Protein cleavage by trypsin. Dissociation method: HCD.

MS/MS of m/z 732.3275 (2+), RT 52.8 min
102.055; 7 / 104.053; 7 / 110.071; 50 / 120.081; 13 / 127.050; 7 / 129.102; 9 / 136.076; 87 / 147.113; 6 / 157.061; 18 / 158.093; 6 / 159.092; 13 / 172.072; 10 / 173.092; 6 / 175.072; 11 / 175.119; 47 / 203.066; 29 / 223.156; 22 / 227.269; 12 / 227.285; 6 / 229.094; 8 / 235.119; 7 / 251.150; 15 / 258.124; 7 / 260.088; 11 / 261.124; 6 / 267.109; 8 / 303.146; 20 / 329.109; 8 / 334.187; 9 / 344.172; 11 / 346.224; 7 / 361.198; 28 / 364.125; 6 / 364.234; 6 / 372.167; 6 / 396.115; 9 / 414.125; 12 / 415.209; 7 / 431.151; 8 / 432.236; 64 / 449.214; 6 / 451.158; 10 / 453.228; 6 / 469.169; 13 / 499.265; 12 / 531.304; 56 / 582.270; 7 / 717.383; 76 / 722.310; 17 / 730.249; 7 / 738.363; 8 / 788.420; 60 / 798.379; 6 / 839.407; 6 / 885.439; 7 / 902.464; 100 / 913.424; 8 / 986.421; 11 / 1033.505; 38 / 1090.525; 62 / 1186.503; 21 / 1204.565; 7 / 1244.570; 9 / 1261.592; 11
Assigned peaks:
mz,ion
902.464,y7
717.383,y5
432.236,y3
1090.525,y9
788.420,y6
531.304,y4
175.119,y1
1033.505,y8
203.066,b2
361.198,y2
159.092,imm(W)
414.125,b5-NH3
1261.592,y11
260.088,b3
344.172,y2-NH3
175.072,a2
172.072,internal-GN
1244.570,y11-NH3
431.151,b5
229.094,internal-GNG
730.249,b8-NH3
885.439,y7-NH3
415.209,y3-NH3
1204.565,y10
104.053,imm(M)
258.124,internal-AW
158.093,y1-NH3
372.167,internal-NAW
Matches:
- SDGNGMNAWVAWR: very strong
Mods: none; Molecular formula: C63H90N20O19S; Calculated monoisotopic mass: 1462.6412 Da; Explained intensity: 60%; Measured neutral mass: 1462.640 Da; Termini: one end was not made by the enzyme; Order not fixed by the main ion series: S1-D2